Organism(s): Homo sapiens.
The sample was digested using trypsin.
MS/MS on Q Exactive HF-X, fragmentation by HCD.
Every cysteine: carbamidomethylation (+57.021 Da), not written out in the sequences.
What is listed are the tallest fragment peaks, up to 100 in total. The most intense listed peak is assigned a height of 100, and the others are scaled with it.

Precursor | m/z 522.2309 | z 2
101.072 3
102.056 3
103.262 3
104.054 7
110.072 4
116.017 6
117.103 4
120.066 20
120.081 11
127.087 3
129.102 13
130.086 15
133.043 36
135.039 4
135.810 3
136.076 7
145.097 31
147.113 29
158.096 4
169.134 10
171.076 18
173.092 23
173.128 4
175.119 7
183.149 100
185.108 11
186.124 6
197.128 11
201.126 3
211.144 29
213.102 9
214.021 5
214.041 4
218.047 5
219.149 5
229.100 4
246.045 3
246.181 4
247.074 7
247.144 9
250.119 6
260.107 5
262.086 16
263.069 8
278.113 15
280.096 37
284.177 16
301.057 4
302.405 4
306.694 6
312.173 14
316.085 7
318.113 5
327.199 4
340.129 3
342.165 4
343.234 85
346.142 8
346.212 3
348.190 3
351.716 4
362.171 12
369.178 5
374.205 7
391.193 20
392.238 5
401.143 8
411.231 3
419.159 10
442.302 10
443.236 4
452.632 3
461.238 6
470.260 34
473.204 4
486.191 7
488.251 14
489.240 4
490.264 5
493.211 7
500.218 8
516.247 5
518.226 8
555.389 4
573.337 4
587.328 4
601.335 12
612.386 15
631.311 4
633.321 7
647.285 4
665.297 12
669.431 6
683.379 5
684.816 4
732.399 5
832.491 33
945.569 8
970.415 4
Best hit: TAMDVFVCT
How sure: near certain, 99%
Modifications: only the fixed ones
Share of listed intensity explained: 21%
From protein: Vitamin D-binding protein (GC, P02774)
Protein positions: 304-312
Specificity: one end was not made by the enzyme
Order not fixed by the main ion series: T1-A2, M3-D4
Identified fragments:
* 102.056 = y1-18
* 104.054 = imm M
* 120.066 = y1
* 120.081 = imm F
* 133.043 = imm C(cam)
* 145.097 = a2
* 173.092 = b2
* 262.086 = y2-18
* 280.096 = y2
* 419.159 = b4
* 500.218 = b5-18
* 518.226 = b5
* 647.285 = b6-18
* 665.297 = b6